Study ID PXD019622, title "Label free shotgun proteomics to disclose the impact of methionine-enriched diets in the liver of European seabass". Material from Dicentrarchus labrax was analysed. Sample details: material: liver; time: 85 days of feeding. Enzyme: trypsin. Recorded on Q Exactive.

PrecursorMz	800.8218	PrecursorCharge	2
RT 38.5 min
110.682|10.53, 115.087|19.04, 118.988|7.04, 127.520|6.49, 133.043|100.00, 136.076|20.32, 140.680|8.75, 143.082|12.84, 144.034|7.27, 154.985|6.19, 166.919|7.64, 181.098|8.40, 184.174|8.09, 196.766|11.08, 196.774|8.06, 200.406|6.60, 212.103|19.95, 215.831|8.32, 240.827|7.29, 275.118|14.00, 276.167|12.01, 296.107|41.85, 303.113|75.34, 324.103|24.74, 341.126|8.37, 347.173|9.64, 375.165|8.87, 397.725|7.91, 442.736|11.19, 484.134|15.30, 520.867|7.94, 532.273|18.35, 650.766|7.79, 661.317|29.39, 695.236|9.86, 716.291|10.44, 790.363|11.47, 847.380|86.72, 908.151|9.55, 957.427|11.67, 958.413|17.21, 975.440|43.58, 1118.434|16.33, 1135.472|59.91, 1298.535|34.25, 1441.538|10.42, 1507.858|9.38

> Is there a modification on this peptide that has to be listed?
Yes. To be listed: carbamidomethylation on C3 and carbamidomethylation on C5.

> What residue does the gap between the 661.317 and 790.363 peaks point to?
Gap: 129.046 | Match: glutamate (E) | Residue mass: 129.043

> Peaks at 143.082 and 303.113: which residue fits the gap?
The gap equals 160.031 and corresponds to cysteine (C) with carbamidomethylation, which has a residue mass of 160.031.

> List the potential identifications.
AAC(+57.02)YC(+57.02)QGEERDEL
Confidence: almost certain, 99%
Not ruled out: n/a

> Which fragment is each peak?
a2	115.087
C(cam) immonium	133.043
Y immonium	136.076
b2	143.082
a3	275.118
internal C(+57.02)Y-CO	296.107
b3	303.113
internal C(+57.02)Y	324.103
internal C(+57.02)YC(+57.02)	484.134
y4	532.273
y5	661.317
y6	790.363
y7	847.380
y8-H2O	957.427
y8-NH3	958.413
y8	975.440
y9-NH3	1118.434
y9	1135.472
y10	1298.535
y11-NH3	1441.538

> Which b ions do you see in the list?
b2 and b3.

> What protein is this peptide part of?
Group XIIB secretory phospholipase A2-like protein (PLA2G12B, A0A172EAM2), residues 200 to 212.

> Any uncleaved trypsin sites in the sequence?
Uncut after R10; total 1.

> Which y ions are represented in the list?
y4, y5, y6, y7, y8, y9 and y10.